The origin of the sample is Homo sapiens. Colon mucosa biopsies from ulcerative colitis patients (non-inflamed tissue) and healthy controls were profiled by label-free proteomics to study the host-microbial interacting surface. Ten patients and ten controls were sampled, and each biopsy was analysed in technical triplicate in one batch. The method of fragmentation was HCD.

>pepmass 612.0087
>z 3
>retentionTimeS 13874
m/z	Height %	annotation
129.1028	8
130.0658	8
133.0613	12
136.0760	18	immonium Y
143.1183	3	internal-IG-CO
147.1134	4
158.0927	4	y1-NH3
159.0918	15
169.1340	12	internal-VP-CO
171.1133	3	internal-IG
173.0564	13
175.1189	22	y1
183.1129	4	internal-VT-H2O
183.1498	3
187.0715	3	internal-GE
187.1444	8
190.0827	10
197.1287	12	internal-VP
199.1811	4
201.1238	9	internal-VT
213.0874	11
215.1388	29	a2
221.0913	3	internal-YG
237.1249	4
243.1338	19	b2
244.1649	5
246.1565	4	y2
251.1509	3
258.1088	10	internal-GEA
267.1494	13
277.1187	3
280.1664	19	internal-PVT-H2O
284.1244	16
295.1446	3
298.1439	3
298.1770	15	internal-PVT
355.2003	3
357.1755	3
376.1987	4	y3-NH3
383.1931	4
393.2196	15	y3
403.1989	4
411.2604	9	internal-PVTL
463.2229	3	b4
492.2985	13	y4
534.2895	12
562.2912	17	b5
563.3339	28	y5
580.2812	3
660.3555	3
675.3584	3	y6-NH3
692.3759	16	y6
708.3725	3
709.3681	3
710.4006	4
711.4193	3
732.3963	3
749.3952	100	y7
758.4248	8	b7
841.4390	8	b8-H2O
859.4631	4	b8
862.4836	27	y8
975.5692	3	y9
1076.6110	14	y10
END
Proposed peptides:
* LEYGVPVTLIGEAVFAR (near certain)
Modified residues: none | Chemical formula: C86H136N20O24 | Calculated monoisotopic mass: 1833.0036 Da | Matched intensity: 71% | From protein: 6-phosphogluconate dehydrogenase, decarboxylating (PGD, P52209) | Stretches of unproven order: L1-E2, Y3-G4, P6-V7